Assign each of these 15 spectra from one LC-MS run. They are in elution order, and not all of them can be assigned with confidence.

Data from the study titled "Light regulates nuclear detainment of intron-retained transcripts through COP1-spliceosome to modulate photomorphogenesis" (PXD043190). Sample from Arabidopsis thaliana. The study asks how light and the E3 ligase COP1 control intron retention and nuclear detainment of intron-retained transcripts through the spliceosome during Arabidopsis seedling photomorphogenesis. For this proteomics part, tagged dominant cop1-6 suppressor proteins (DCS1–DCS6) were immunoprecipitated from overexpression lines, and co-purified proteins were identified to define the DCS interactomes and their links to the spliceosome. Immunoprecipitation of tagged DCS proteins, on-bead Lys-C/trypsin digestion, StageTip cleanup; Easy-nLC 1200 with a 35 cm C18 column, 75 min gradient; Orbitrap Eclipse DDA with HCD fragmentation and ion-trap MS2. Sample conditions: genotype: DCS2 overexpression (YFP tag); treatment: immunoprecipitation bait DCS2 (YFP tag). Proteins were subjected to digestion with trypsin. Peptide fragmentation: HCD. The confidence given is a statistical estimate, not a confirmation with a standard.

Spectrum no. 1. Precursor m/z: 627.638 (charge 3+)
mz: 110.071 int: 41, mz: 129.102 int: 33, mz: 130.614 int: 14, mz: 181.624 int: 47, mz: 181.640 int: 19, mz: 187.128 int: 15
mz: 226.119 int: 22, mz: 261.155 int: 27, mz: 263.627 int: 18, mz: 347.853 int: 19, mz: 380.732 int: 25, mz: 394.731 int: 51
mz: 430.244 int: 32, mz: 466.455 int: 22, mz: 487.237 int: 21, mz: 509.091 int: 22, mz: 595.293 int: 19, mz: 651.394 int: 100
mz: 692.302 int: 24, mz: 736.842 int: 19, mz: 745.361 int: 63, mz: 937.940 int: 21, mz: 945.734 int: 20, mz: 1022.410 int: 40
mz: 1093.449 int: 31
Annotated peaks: 261.155 -> y2, 692.302 -> y6, 1022.410 -> y9, 1093.449 -> y10, 651.394 -> b6, 394.731 -> b7++, 430.244 -> b8++, 745.361 -> b14++, 129.102 -> y1-H2O, 736.842 -> b14-NH3++, 110.071 -> H immonium
Matches:
1. RVPLGQHASQDGQDMNK, 0.90
Formula: C76H125N27O27S
Calculated mass: 1879.8959 Da
Precursor neutral mass: 1879.892 Da

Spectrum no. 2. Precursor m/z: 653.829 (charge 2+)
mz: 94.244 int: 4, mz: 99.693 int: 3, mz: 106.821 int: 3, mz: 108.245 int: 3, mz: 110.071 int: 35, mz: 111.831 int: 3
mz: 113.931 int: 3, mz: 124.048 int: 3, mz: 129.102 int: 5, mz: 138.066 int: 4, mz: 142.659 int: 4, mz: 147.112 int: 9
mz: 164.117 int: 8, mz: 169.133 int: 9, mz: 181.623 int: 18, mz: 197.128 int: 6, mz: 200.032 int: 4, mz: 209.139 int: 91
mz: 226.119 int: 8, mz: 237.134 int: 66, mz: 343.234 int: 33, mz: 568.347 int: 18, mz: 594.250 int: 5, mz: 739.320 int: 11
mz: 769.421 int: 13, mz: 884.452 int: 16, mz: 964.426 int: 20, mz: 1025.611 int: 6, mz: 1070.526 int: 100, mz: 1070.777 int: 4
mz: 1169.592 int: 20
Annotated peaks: 147.112 -> y1, 343.234 -> y3, 568.347 -> y5, 769.421 -> y7, 884.452 -> y8, 1070.526 -> y9, 1169.592 -> y10, 237.134 -> b2, 739.320 -> b6, 964.426 -> b8, 129.102 -> y1-H2O, 209.139 -> a2, 169.133 -> PV-CO internal, 197.128 -> PV internal, 226.119 -> PQ internal, 110.071 -> H immonium
Matches:
1. HVWDNSPQPVK, 0.99
Formula: C59H87N17O17
Calculated mass: 1305.6466 Da
Precursor neutral mass: 1305.643 Da

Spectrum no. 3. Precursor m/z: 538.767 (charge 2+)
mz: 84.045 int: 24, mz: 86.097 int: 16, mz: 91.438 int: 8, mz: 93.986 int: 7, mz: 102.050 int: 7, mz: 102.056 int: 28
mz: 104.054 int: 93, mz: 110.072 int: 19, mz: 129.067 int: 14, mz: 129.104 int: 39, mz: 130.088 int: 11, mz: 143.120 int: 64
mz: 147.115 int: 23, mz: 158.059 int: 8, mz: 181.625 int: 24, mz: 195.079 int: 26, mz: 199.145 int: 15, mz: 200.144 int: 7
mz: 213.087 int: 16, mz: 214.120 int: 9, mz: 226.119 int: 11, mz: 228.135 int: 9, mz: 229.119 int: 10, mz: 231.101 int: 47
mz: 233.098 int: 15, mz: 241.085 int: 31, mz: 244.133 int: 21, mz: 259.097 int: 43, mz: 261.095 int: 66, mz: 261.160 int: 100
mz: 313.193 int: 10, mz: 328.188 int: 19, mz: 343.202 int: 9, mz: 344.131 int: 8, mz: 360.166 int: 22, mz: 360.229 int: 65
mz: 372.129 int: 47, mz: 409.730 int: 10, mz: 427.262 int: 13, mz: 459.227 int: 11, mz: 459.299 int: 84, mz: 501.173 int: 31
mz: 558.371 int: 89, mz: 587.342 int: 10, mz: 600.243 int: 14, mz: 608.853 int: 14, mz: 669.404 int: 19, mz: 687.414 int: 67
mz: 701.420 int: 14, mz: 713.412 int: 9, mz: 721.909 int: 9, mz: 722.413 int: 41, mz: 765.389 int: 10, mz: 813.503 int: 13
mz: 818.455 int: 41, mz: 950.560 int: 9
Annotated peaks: 147.115 -> y1, 261.160 -> y2, 360.229 -> y3, 459.299 -> y4, 558.371 -> y5, 687.414 -> y6, 818.455 -> y7, 409.730 -> y7++, 259.097 -> b2, 129.104 -> y1-H2O, 130.088 -> y1-NH3, 244.133 -> y2-NH3, 343.202 -> y3-NH3, 669.404 -> y6-H2O, 241.085 -> b2-H2O, 372.129 -> b3-H2O, 501.173 -> b4-H2O, 600.243 -> b5-H2O, 102.056 -> a1, 231.101 -> a2, 199.145 -> VV internal, 214.120 -> VN internal, 233.098 -> EM-CO internal, 261.095 -> EM internal, 313.193 -> VVN internal, 360.166 -> MEV internal, 427.262 -> EVVV internal, 84.045 -> E-H2O immonium, 104.054 -> M immonium
Matches:
1. EEMEVVVNK, 0.99
Formula: C45H77N11O17S
Calculated mass: 1075.5220 Da
Precursor neutral mass: 1075.519 Da

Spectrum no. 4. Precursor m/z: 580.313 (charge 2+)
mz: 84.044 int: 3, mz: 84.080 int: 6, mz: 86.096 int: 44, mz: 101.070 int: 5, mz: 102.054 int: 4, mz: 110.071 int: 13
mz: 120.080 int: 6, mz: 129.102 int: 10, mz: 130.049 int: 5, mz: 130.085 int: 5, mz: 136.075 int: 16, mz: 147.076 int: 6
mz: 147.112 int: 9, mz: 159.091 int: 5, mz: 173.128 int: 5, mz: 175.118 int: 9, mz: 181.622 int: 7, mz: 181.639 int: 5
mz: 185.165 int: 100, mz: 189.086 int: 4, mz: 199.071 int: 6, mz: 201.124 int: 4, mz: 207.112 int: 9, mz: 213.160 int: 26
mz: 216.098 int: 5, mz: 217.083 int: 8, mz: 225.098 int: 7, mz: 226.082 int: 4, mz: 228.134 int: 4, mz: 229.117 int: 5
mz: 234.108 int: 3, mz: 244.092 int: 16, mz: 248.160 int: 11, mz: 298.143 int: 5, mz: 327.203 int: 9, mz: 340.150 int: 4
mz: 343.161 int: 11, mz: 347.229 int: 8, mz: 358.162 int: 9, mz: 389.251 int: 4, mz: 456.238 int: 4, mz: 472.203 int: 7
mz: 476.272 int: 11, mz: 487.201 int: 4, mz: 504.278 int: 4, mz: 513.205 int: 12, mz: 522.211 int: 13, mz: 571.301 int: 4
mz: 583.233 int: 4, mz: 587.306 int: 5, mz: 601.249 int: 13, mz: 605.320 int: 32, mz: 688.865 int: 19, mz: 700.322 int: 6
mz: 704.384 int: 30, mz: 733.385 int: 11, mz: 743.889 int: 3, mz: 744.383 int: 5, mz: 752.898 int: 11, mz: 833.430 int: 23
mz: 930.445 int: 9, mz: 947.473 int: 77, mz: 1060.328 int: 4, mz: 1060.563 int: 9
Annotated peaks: 147.112 -> y1, 248.160 -> y2, 347.229 -> y3, 476.272 -> y4, 605.320 -> y5, 704.384 -> y6, 833.430 -> y7, 947.473 -> y8, 1060.563 -> y9, 213.160 -> b2, 327.203 -> b3, 456.238 -> b4, 129.102 -> y1-H2O, 130.085 -> y1-NH3, 587.306 -> y5-H2O, 930.445 -> y8-NH3, 185.165 -> a2, 571.301 -> p-H2O++, 173.128 -> VT-CO internal, 201.124 -> VT internal, 216.098 -> NE-CO internal, 226.082 -> NE-H2O internal, 228.134 -> IN internal, 229.117 -> EV internal, 244.092 -> NE internal, 340.150 -> EVE-H2O internal, 343.161 -> NEV internal, 358.162 -> EVE internal, 472.203 -> NEVE internal, 487.201 -> EVEE internal, 84.044 -> E-H2O immonium, 84.080 -> K-NH3 immonium, 86.096 -> L/I immonium, 102.054 -> E immonium
Matches:
1. VINEVEEVTK, 0.99
Formula: C50H86N12O19
Calculated mass: 1158.6132 Da
Protein's organism: Arabidopsis thaliana
Precursor neutral mass: 1158.611 Da

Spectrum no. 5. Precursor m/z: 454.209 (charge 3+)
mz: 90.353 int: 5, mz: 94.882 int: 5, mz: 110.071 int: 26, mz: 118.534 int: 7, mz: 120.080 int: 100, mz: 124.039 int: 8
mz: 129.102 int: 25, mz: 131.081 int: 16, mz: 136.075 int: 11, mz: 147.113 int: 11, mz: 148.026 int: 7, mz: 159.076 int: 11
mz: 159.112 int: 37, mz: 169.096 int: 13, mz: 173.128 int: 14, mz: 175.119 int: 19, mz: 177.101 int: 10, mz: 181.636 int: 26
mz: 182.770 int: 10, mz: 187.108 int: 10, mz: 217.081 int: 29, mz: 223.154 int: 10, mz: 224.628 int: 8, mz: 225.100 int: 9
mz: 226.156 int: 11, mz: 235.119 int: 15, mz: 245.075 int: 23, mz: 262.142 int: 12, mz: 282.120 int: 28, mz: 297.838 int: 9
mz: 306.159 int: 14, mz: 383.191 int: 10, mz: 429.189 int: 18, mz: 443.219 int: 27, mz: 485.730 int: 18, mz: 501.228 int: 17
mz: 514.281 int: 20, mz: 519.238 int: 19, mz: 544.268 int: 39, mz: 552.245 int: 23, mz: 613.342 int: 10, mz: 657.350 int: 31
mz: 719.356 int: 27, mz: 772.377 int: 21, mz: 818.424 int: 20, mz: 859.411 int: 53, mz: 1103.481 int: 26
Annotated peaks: 175.119 -> y1, 306.159 -> y2, 443.219 -> y3, 544.268 -> y4, 657.350 -> y5, 772.377 -> y6, 859.411 -> y7, 1103.481 -> y9, 552.245 -> y9++, 159.076 -> b2, 131.081 -> a2, 110.071 -> H immonium
Matches:
1. ASVDESDLTHMR, 0.99
Formula: C54H89N17O22S
Calculated mass: 1359.6089 Da
Precursor neutral mass: 1359.605 Da

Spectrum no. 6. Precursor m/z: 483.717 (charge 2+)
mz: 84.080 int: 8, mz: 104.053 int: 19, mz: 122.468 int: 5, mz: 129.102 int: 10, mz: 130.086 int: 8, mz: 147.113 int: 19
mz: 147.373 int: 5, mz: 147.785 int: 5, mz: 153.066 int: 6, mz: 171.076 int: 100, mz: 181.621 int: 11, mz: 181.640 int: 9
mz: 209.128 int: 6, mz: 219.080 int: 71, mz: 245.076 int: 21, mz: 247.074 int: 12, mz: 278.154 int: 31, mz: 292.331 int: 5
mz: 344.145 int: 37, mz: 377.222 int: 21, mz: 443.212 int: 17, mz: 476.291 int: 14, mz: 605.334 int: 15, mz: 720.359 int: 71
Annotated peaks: 147.113 -> y1, 278.154 -> y2, 377.222 -> y3, 476.291 -> y4, 605.334 -> y5, 720.359 -> y6, 247.074 -> b2, 129.102 -> y1-H2O, 130.086 -> y1-NH3, 219.080 -> a2, 245.076 -> DE internal, 344.145 -> DEV internal, 443.212 -> DEVV internal, 84.080 -> K-NH3 immonium, 104.053 -> M immonium
Matches:
1. DMDEVVMK, 0.99
Formula: C39H67N9O15S2
Calculated mass: 965.4198 Da
Precursor neutral mass: 965.419 Da

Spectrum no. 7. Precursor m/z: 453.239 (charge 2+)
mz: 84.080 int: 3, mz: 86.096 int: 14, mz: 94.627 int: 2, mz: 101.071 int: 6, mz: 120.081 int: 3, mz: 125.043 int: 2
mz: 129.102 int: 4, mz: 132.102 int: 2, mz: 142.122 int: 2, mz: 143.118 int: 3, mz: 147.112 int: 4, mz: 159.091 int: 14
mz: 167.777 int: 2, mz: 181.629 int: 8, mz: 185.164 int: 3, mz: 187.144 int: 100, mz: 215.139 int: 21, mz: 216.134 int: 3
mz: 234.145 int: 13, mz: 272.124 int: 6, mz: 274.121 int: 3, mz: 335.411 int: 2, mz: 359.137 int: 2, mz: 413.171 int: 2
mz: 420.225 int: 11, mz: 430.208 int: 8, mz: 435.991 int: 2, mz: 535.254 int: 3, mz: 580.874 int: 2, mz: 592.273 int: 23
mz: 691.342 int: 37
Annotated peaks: 147.112 -> y1, 234.145 -> y2, 420.225 -> y3, 535.254 -> y4, 592.273 -> y5, 691.342 -> y6, 215.139 -> b2, 129.102 -> y1-H2O, 216.134 -> y2-H2O, 187.144 -> a2, 272.124 -> VGD internal, 274.121 -> WS internal, 359.137 -> GDW internal, 84.080 -> K-NH3 immonium, 86.096 -> L/I immonium, 159.091 -> W immonium
Matches:
1. TLVGDWSK, 0.99
Formula: C41H64N10O13
Calculated mass: 904.4654 Da
Precursor neutral mass: 904.463 Da

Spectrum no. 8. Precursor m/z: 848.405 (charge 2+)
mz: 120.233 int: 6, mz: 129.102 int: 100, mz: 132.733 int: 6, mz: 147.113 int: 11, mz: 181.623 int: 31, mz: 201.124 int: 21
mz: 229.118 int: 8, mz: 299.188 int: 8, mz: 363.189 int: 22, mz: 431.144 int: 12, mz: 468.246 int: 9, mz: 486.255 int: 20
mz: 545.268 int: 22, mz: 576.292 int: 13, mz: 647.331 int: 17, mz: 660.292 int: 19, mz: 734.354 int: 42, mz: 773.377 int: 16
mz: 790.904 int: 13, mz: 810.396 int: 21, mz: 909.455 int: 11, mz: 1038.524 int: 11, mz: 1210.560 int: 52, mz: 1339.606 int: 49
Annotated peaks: 147.113 -> y1, 363.189 -> y3, 576.292 -> y5, 647.331 -> y6, 810.396 -> y7, 909.455 -> y8, 1038.524 -> y9, 1210.560 -> y11, 1339.606 -> y12, 734.354 -> y13++, 790.904 -> y14++, 229.118 -> b2, 486.255 -> b4, 129.102 -> y1-H2O, 468.246 -> b4-H2O, 201.124 -> a2, 431.144 -> EGDE internal
Matches:
1. DLKEGDEVYANVSEK, 0.99
Formula: C72H114N18O29
Calculated mass: 1694.7999 Da
Protein's organism: Arabidopsis thaliana
Precursor neutral mass: 1694.795 Da

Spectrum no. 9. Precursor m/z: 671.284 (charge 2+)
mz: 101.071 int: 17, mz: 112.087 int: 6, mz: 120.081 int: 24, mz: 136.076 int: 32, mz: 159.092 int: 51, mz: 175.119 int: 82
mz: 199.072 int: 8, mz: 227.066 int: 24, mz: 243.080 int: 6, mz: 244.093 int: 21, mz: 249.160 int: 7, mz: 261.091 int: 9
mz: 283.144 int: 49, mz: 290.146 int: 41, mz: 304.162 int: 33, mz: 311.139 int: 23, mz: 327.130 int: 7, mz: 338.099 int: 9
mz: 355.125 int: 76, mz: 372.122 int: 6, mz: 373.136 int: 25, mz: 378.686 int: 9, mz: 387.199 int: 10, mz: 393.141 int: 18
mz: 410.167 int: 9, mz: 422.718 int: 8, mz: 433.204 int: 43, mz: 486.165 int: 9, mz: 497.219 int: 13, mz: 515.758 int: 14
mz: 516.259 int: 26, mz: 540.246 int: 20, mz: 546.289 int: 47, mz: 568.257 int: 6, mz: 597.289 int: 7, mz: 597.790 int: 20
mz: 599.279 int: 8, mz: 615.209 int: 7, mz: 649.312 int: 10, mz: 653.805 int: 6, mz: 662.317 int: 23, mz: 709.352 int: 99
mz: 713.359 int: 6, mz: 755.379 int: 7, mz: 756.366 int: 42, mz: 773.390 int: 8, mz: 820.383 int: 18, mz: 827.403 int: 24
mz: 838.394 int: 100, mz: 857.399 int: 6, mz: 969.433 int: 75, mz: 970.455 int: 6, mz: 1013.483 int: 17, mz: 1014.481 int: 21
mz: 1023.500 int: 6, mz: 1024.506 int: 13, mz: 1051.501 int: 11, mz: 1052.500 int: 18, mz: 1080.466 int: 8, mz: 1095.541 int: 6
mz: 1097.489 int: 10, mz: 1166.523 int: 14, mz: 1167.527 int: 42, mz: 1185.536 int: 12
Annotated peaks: 175.119 -> y1, 304.162 -> y2, 433.204 -> y3, 546.289 -> y4, 709.352 -> y5, 838.394 -> y6, 969.433 -> y7, 1097.489 -> y8, 373.136 -> b3, 820.383 -> y6-H2O, 1080.466 -> y8-NH3, 540.246 -> y8-H2O++, 227.066 -> b2-H2O, 355.125 -> b3-H2O, 486.165 -> b4-H2O, 615.209 -> b5-H2O, 243.080 -> ME-H2O internal, 244.093 -> DQ internal, 261.091 -> ME internal, 101.071 -> Q immonium, 112.087 -> R-NH3 immonium, 136.076 -> Y immonium
Matches:
1. EDQMEYIEER, 0.50
2. EDQMEYLEER, 0.50
The sequence fits with Ile and with Leu.
Precursor neutral mass: 1340.553 Da
Probable second peptide in the scan: FYWAPTREDR, charge 2, m/z 670.82; its peaks: 290.146 -> y2, 311.139 -> b2, 497.219 -> b3, 568.257 -> b4, 773.390 -> y6, 1051.501 -> b8, 1166.523 -> b9

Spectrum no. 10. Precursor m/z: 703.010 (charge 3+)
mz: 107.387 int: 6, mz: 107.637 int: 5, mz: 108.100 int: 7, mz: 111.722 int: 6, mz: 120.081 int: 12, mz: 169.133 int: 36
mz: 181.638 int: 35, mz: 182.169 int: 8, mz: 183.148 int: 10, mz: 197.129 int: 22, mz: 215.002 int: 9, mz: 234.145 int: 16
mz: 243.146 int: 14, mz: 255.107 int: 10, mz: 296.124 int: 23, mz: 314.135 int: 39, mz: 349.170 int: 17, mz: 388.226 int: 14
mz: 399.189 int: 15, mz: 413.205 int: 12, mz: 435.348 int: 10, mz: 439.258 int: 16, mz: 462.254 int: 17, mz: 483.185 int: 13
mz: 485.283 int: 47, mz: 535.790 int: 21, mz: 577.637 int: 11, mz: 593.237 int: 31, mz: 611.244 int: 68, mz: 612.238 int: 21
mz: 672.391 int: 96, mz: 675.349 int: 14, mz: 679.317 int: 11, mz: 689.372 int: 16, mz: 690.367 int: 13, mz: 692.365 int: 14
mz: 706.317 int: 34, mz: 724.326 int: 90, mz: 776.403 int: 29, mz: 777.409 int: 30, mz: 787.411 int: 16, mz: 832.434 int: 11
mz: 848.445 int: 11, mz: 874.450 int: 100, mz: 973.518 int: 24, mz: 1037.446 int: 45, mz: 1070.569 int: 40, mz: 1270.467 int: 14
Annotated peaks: 234.145 -> y2, 349.170 -> y3, 462.254 -> y4, 672.391 -> y6, 787.411 -> y7, 874.450 -> y8, 973.518 -> y9, 1070.569 -> y10, 535.790 -> y10++, 483.185 -> b4, 611.244 -> b5, 724.326 -> b6, 1037.446 -> b9, 593.237 -> b5-H2O, 706.317 -> b6-H2O, 169.133 -> PV-CO internal, 197.129 -> PV internal, 296.124 -> PTD-H2O internal, 314.135 -> PTD internal, 399.189 -> DPVS internal, 413.205 -> TDPV internal, 439.258 -> DPIL internal
Matches:
1. ESEHQIPTDPVSDPILDSK, 0.99
Formula: C90H143N23O35
Calculated mass: 2106.0117 Da
Precursor neutral mass: 2106.008 Da

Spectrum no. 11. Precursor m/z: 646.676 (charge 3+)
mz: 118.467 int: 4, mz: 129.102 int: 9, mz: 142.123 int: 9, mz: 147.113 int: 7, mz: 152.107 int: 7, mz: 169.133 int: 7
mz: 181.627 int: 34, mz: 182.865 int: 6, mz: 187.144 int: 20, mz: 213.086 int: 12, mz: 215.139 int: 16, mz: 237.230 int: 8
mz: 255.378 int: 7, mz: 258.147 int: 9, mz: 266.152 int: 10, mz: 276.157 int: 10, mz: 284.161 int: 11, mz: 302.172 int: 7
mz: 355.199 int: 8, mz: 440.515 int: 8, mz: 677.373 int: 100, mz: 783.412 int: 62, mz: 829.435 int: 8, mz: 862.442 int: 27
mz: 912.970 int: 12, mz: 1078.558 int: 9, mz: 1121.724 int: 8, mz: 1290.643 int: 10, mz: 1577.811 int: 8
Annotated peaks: 147.113 -> y1, 276.157 -> y2, 829.435 -> y7, 677.373 -> y12++, 783.412 -> y14++, 862.442 -> y16++, 912.970 -> y17++, 215.139 -> b2, 302.172 -> b3, 129.102 -> y1-H2O, 258.147 -> y2-H2O, 284.161 -> b3-H2O, 355.199 -> b4-H2O, 187.144 -> a2, 213.086 -> PD internal
Matches:
1. LTSAPDPATVRPEDVLEK, 0.90
Formula: C84H140N22O30
Calculated mass: 1937.0106 Da
Precursor neutral mass: 1937.006 Da

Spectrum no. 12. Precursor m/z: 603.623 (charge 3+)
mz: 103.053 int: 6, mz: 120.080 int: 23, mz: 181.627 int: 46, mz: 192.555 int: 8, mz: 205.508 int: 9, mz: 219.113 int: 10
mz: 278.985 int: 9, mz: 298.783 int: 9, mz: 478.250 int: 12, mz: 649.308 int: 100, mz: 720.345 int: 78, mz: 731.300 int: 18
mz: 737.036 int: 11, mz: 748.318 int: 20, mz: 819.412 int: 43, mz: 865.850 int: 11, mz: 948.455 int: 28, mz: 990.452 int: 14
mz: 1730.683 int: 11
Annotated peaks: 649.308 -> y6, 720.345 -> y7, 819.412 -> y8, 948.455 -> y9, 219.113 -> b2, 748.318 -> b8, 990.452 -> b10, 731.300 -> b8-NH3, 120.080 -> F immonium
Matches:
1. FANAGDTALEVAGNTAMR, 0.90
Formula: C75H121N23O27S
Calculated mass: 1807.8523 Da
Precursor neutral mass: 1807.847 Da

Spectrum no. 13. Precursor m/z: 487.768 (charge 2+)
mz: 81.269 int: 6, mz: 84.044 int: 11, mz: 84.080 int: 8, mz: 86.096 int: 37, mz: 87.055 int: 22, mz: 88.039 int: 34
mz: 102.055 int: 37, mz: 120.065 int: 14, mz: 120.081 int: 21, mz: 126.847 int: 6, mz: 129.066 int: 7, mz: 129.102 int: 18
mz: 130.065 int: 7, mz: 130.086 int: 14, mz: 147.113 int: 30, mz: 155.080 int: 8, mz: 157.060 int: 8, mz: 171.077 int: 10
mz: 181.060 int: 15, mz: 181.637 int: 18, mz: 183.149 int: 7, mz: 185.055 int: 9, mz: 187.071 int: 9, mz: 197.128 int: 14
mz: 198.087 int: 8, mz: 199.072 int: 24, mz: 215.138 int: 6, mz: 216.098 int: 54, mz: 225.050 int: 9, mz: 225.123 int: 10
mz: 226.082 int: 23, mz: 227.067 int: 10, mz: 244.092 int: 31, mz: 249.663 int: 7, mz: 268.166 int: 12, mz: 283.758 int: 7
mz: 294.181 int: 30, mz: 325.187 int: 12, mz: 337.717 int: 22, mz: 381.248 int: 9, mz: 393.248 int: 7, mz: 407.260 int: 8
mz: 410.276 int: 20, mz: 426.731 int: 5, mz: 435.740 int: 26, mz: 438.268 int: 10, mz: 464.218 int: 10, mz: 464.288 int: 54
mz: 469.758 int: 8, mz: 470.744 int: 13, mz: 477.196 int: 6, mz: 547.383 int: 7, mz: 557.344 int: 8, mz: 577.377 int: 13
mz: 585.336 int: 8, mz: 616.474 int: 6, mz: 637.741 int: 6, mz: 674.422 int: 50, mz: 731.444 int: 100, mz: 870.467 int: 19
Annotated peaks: 147.113 -> y1, 294.181 -> y2, 407.260 -> y3, 464.288 -> y4, 674.422 -> y6, 337.717 -> y6++, 731.444 -> y7, 244.092 -> b2, 129.102 -> y1-H2O, 130.086 -> y1-NH3, 226.082 -> b2-H2O, 227.067 -> b2-NH3, 87.055 -> a1, 216.098 -> a2, 155.080 -> GP internal, 187.071 -> EG internal, 268.166 -> GPL internal, 325.187 -> GPLG internal, 381.248 -> PLGL internal, 84.044 -> E-H2O immonium, 84.080 -> K-NH3 immonium, 86.096 -> L/I immonium, 102.055 -> E immonium, 120.081 -> F immonium
Matches:
1. NEGPLGLFK, 0.99
Formula: C45H71N11O13
Calculated mass: 973.5233 Da
Precursor neutral mass: 973.521 Da

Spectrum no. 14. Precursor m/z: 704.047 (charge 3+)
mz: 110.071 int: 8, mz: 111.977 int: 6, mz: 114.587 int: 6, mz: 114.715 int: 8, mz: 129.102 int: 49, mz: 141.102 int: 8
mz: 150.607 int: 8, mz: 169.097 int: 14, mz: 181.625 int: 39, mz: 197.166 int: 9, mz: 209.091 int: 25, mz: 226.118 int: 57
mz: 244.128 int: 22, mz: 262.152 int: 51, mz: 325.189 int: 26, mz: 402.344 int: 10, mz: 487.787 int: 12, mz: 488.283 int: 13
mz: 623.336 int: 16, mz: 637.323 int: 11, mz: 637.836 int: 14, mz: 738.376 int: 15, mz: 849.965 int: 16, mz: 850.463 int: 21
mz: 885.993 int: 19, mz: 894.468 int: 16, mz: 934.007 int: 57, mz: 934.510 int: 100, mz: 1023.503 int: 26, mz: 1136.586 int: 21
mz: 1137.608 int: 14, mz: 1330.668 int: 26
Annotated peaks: 262.152 -> y2, 637.323 -> y5, 738.376 -> y6, 894.468 -> y8, 1023.503 -> y9, 1136.586 -> y10, 1330.668 -> y12, 849.965 -> y16++, 934.007 -> y18++, 244.128 -> b2, 226.118 -> b2-H2O, 141.102 -> PA-CO internal, 169.097 -> PA internal, 325.189 -> PAGV internal, 110.071 -> H immonium, 850.463 -> y16++ M+1, 934.510 -> y18++ M+1
Matches:
1. DKPAGVLVGHLEGVTFIDSR, 0.90
Formula: C94H152N26O29
Calculated mass: 2109.1219 Da
Precursor neutral mass: 2109.119 Da

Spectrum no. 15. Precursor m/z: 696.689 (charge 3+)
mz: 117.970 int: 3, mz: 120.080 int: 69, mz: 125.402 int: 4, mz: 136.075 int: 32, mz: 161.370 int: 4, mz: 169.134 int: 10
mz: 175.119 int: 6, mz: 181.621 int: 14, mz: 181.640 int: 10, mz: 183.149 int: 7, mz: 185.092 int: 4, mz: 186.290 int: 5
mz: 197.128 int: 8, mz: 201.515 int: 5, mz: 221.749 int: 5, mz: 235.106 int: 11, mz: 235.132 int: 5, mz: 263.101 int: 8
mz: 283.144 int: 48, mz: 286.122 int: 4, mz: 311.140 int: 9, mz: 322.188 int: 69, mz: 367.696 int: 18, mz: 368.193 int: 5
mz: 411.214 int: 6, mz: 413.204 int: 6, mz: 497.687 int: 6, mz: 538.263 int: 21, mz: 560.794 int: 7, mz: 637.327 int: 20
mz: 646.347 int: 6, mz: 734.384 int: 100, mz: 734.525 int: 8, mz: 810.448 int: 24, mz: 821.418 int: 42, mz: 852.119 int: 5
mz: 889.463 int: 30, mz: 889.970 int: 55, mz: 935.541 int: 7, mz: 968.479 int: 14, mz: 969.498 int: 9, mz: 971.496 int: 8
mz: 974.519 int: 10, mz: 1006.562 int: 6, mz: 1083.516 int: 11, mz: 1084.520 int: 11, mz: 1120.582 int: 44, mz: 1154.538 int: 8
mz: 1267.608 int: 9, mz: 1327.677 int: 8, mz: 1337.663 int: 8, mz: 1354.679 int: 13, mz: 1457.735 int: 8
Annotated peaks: 175.119 -> y1, 322.188 -> y2, 538.263 -> y4, 637.327 -> y5, 734.384 -> y6, 367.696 -> y6++, 968.479 -> y8, 1083.516 -> y9, 1154.538 -> y10, 889.463 -> y16++, 311.140 -> b2, 821.418 -> b7, 411.214 -> b7++, 1120.582 -> b10, 560.794 -> b10++, 1354.679 -> b12, 1337.663 -> b12-NH3, 283.144 -> a2, 169.134 -> PV-CO internal, 185.092 -> SP internal, 197.128 -> PV internal, 235.106 -> FS internal, 263.101 -> DF internal, 413.204 -> PVTD internal, 120.080 -> F immonium, 136.075 -> Y immonium, 889.970 -> y16++ M+1, 1084.520 -> y9 M+1
Matches:
1. FYSGRPIIADFSPVTDFR, 0.99
Formula: C98H142N24O27
Calculated mass: 2087.0476 Da
Precursor neutral mass: 2087.045 Da